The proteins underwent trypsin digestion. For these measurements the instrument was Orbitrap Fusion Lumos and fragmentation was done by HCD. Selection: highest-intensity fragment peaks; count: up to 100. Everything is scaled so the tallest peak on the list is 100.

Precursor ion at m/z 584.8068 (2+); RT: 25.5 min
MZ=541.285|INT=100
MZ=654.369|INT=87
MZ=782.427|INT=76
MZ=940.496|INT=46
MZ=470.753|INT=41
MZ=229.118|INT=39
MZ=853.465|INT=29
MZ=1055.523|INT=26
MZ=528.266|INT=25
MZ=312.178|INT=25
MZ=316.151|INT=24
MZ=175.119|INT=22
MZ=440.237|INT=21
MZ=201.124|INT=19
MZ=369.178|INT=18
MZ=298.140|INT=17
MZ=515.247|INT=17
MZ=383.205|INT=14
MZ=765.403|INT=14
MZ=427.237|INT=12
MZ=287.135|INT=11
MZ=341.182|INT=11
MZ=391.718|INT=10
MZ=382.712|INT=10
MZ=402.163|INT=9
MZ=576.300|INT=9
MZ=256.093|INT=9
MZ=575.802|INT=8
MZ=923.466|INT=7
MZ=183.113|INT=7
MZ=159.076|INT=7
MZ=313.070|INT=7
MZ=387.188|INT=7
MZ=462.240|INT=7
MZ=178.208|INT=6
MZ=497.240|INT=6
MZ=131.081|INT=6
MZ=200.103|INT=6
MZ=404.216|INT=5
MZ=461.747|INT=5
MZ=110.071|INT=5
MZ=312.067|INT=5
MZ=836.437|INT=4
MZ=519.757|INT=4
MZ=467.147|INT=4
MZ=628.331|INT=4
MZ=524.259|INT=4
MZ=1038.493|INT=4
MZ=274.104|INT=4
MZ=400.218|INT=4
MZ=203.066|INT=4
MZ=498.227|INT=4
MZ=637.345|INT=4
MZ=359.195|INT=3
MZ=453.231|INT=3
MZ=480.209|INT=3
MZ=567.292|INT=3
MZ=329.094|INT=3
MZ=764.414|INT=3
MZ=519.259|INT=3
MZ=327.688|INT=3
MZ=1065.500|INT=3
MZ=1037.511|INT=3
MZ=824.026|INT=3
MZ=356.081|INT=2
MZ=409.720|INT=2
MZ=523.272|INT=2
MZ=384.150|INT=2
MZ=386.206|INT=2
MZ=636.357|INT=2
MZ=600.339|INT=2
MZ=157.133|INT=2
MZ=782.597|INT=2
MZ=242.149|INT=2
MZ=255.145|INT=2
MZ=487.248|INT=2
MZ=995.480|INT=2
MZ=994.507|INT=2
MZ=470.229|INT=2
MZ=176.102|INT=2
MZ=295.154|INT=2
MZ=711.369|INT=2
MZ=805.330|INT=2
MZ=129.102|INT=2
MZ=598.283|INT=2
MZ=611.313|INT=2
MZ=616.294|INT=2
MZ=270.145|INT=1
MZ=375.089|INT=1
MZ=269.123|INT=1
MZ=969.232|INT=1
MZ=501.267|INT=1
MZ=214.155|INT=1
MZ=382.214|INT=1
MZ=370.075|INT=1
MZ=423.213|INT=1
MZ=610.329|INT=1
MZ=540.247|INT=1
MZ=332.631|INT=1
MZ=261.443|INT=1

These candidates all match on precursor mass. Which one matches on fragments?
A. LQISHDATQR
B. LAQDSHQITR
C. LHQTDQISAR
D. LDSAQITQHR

Answer: D (LDSAQITQHR).

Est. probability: 99%
Fragment assignments: 110.071 [H immonium], 131.081 [int SA-CO], 159.076 [int SA], 175.119 [y1+], 200.103 [int AQ], 201.124 [a2+], 203.066 [int DS], 214.155 [int QI-CO], 229.118 [b2+], 242.149 [int QI], 256.093 [int DSA-H2O], 269.123 [int SAQ-H2O], 274.104 [int DSA], 287.135 [int SAQ], 295.154 [y2-NH3+], 298.140 [b3-H2O+], 312.178 [y2+], 316.151 [b3+], 327.688 [y5++], 359.195 [a4+], 369.178 [b4-H2O+], 382.712 [y6-H2O++], 383.205 [y6-NH3++], 387.188 [b4+], 391.718 [y6++], 400.218 [int SAQI], 402.163 [int DSAQ], 423.213 [y3-NH3+], 427.237 [y7++], 440.237 [y3+], 461.747 [y8-H2O++], 462.240 [y8-NH3++], 470.753 [y8++], 497.240 [b5-H2O+], 515.247 [b5+], 519.259 [y9-H2O++], 519.757 [y9-NH3++], 523.272 [y4-H2O+], 524.259 [y4-NH3+], 528.266 [y9++], 541.285 [y4+], 575.802 [precursor-H2O++], 576.300 [precursor-NH3++], 600.339 [a6+], 628.331 [b6+], 636.357 [y5-H2O+], 637.345 [y5-NH3+], 654.369 [y5+], 711.369 [b7-H2O+], 764.414 [y6-H2O+], 765.403 [y6-NH3+], 782.427 [y6+], 836.437 [y7-NH3+], 853.465 [y7+], 923.466 [y8-NH3+], 940.496 [y8+], 1037.511 [y9-H2O+], 1038.493 [y9-NH3+], 1055.523 [y9+]